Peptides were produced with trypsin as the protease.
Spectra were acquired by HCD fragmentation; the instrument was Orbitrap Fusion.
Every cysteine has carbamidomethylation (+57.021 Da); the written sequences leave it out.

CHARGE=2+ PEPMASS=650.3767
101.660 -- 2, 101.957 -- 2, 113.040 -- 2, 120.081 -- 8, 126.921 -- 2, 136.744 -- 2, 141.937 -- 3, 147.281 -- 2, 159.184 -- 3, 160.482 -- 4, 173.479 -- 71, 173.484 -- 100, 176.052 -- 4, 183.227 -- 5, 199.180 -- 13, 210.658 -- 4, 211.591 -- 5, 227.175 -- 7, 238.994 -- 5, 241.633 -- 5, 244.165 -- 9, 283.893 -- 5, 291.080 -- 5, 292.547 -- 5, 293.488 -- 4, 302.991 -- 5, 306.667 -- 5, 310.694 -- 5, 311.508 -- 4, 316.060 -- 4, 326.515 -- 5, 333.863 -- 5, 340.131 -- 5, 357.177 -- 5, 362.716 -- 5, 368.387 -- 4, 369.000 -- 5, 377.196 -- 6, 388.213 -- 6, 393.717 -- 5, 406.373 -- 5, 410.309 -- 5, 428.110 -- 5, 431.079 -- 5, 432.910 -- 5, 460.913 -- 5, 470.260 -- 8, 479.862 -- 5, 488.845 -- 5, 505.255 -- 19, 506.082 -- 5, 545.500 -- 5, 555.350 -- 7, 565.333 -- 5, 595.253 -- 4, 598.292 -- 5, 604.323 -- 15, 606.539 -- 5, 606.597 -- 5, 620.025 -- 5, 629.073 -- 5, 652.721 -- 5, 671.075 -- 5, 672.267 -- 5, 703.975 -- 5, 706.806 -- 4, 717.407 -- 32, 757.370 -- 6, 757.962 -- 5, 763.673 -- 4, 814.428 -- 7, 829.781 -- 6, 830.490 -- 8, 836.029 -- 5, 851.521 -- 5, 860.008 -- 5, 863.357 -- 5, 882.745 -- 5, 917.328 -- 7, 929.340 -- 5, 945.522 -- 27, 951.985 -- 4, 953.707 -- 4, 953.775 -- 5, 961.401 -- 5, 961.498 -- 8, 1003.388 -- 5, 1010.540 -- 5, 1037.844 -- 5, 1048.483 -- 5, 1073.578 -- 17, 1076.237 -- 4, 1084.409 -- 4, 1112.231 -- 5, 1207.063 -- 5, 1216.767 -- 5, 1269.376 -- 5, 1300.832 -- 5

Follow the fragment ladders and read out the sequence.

The neutral mass of the precursor (m/z 650.3767, 2+) is 1298.739 Da.

y series read C-terminus first; origin at water plus a proton (19.018):
y ion 377.196: +358.178 = an unresolved gap
y ion 505.255: +128.059 = Q
y ion 604.323: +99.068 = V
y ion 717.407: +113.084 = L/I
y ion 830.490: +113.083 = L/I
y ion 945.522: +115.032 = D
y ion 1073.578: +128.056 = Q
Step from the final y ion to the whole peptide (MH+): 226.17 = a gap consistent with L/I + L/I

We read the b series from the N-terminus, starting from a proton (1.007):
b2 227.175: +226.168 = a gap consistent with L/I + L/I
b4 470.260: +243.085 = maybe D + Q, or E + N, or G + W; order not shown

Together the steps give <226.168>QDLLVQ<358.178>, with each open stretch written as its mass. Each L may be isoleucine.

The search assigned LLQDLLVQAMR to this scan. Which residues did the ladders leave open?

226.168 Da is LL, whose residues add up to 226.168.
358.178 Da is AMR, whose residues add up to 358.179.
Calculated mass 1298.738 Da; observed 1298.739 Da.

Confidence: 0.99
Ion assignments:
a2 199.180
b2 227.175
int(LQD) 357.177
y3 377.196
b4 470.260
y4 505.255
b5-H2O 565.333
y5 604.323
y6 717.407
y7 830.490
y8 945.522
y9 1073.578